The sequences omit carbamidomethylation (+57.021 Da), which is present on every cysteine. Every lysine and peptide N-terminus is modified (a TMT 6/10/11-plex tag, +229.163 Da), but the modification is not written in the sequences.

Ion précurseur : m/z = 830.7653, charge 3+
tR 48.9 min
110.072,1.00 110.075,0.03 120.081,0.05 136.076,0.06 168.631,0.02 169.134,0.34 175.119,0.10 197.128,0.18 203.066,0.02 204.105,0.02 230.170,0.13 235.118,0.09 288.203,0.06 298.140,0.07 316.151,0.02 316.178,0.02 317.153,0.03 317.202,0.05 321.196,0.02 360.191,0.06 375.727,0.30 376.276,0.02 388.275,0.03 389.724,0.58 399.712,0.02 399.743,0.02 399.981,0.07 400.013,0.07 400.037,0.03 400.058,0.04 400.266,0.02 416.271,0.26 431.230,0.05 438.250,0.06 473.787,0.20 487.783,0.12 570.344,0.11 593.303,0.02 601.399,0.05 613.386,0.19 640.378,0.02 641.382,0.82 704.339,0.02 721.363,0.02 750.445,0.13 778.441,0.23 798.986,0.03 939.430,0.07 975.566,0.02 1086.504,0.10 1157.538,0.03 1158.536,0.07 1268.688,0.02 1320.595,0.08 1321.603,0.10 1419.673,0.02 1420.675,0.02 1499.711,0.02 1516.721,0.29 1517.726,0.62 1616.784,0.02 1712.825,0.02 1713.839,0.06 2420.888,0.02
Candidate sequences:
1. SVPGAHPVPVYAFSMQGPTYR (prob. 99%)
Mods: only the fixed ones; Calculated mass: 2489.2728 Da; Precursor mass error: +0.5 ppm; Backbone bonds with an ion: 15 of 20
Annotation:
110.07 → immonium H
120.08 → immonium F
136.08 → immonium Y
169.13 → internal-VP-28
175.12 → y1
197.13 → internal-VP
230.17 → cleaved tag
235.12 → internal-HP
317.20 → b1
360.19 → internal-PVY
388.28 → a2
389.72 → b6^2
416.27 → b2
431.23 → internal-PVYA
438.25 → b7^2
487.78 → b8^2
570.34 → b4
593.30 → y5
613.39 → a5
641.38 → b5
704.34 → y6-17
721.36 → y6
750.45 → a6
778.44 → b6
939.43 → y8
1086.50 → y9
1157.54 → y10
1320.60 → y11
1321.60 → y11 M+1
1419.67 → y12
1420.68 → y12 M+1
1516.72 → y13

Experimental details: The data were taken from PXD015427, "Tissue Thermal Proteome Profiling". Organism of origin: Rattus norvegicus. Digest: trypsin. The instrument in this experiment was Q Exactive; ions were fragmented by HCD.